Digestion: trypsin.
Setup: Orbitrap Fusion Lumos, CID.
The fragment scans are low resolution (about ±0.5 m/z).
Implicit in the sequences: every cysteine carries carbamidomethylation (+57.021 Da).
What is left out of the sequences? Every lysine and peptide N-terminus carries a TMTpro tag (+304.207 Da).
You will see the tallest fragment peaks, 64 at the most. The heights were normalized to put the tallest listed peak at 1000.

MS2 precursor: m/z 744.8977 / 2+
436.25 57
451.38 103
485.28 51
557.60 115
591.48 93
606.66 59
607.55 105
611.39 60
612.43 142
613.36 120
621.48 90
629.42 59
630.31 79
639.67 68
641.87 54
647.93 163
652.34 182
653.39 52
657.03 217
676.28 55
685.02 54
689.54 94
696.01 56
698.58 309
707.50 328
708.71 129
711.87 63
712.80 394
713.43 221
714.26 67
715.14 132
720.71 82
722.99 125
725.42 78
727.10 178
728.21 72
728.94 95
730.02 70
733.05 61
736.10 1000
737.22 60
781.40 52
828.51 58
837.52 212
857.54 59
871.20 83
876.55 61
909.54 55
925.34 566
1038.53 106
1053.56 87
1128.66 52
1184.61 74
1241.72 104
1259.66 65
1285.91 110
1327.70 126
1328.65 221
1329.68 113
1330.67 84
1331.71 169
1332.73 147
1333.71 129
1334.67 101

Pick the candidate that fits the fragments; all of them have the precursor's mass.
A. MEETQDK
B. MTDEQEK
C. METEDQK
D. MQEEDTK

B fits best. The b and y ions that match come to 4 for A, 9 for B, 4 for C and 5 for D.

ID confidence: fairly high, 90%
Identified fragments: 436.25 [b1], 451.38 [y1], 652.34 [b3], 653.39 [b3 13C], 736.10 [p-H2O^2], 781.40 [b4], 837.52 [y4], 909.54 [b5], 1038.53 [b6], 1053.56 [y6]